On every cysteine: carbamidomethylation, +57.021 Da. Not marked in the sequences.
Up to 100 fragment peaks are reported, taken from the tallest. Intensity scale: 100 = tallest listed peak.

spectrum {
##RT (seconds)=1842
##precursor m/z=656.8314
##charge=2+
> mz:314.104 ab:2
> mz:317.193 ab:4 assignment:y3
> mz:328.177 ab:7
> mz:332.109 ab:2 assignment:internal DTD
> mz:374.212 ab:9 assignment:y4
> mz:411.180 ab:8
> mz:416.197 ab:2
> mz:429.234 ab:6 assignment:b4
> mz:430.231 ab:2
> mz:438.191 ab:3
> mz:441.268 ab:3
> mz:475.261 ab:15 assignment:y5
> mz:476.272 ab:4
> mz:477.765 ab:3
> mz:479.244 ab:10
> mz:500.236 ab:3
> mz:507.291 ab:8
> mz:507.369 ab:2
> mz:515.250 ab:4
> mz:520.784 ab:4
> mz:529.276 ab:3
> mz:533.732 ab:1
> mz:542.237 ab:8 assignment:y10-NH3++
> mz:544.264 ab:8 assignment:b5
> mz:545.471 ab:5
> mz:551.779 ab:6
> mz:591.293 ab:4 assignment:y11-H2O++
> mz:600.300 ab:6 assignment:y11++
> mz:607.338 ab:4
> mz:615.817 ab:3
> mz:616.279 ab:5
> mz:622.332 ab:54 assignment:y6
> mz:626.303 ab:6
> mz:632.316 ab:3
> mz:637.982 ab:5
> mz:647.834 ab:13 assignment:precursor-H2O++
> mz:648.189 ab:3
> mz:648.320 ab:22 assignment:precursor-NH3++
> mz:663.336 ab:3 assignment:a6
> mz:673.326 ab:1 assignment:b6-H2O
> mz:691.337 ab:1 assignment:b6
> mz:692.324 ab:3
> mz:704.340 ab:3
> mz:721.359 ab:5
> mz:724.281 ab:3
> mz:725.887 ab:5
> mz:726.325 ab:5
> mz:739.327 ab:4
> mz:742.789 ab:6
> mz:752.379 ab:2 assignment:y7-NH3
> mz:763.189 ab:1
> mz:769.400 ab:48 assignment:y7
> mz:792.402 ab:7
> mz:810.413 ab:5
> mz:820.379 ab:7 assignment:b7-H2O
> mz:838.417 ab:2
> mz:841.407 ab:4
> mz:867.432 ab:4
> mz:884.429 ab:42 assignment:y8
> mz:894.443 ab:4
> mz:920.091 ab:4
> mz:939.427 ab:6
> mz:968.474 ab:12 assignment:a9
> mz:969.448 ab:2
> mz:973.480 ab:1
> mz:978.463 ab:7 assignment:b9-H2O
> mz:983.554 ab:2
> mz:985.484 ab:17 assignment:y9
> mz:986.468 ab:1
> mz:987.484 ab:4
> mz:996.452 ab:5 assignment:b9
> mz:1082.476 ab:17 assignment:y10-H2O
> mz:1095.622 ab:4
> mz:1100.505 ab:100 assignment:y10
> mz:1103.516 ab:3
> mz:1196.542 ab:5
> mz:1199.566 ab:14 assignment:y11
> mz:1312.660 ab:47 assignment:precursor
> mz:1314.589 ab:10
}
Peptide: LVDTDFFTGAAR [99%]
Mods: none
Elemental formula: C59H89N15O19
Monoisotopic mass: 1311.6459 Da
Error: +1.8 ppm
Matched intensity: 69%
Backbone bonds with an ion: 9 of 11
Observed mass: 1311.648 Da

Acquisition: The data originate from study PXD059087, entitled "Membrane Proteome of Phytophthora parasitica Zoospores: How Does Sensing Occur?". The sample is from Phytophthora nicotianae. Sample details: material: zoospore flagella membrane fraction; time: zoospore stage; medium: V8 liquid medium, then 2% water agar for 7 days, zoospores released in water; extract: membrane-enriched (Mem-PER), SDS-PAGE gel band in-gel tryptic digest. Digestion protease: trypsin. The mass spectrometer was timsTOF Pro.